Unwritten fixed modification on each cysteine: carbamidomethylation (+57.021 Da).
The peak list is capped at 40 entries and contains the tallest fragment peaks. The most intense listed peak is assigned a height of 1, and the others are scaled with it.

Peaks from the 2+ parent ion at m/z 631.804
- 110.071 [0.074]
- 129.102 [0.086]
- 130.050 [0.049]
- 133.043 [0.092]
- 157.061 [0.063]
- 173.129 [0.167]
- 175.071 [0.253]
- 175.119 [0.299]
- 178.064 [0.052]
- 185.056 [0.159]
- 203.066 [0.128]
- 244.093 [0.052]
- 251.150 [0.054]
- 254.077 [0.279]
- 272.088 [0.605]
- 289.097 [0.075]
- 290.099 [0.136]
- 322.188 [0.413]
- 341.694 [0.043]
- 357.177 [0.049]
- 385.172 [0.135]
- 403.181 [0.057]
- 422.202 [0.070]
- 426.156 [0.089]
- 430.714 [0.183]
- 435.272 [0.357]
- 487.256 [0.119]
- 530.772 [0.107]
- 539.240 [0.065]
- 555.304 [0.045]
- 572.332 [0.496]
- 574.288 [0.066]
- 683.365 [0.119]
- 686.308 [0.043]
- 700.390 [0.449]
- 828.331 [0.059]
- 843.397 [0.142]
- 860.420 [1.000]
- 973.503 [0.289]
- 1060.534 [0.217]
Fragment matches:
y1	175.119
y2	322.188
y3	435.272
y4	572.332
y5	700.390
y6	860.420
y6++	430.714
y7	973.503
y7++	487.256
y8	1060.534
y8++	530.772
y9++	574.288
b2	203.066
b3	290.099
b4	403.181
b7	828.331
y4-NH3	555.304
y5-NH3	683.365
y6-NH3	843.397
y6-NH3++	422.202
b2-H2O	185.056
b3-H2O	272.088
b4-H2O	385.172
a2	175.071
int. HL	251.150
int. CQ	289.097
int. CQH	426.156
int. LCQH	539.240
Imm-H	110.071
Imm-C(cam)	133.043
Possible sequences:
1. DSSLCQHLFR [99%]
Modifications: only the fixed ones | Calculated mass: 1261.5874 Da | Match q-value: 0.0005 | Taxon: Homo sapiens

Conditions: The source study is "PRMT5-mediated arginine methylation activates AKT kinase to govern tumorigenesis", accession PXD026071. Sample: Homo sapiens. The sample: strain: HEK293T; material: cells; genotype: HA-AKT1 overexpression; time: 48 h post transfection; extract: HA immunoprecipitation, AKT1 gel band. The sample was digested using trypsin. Mass spectrometer Orbitrap Fusion Lumos, fragmentation HCD.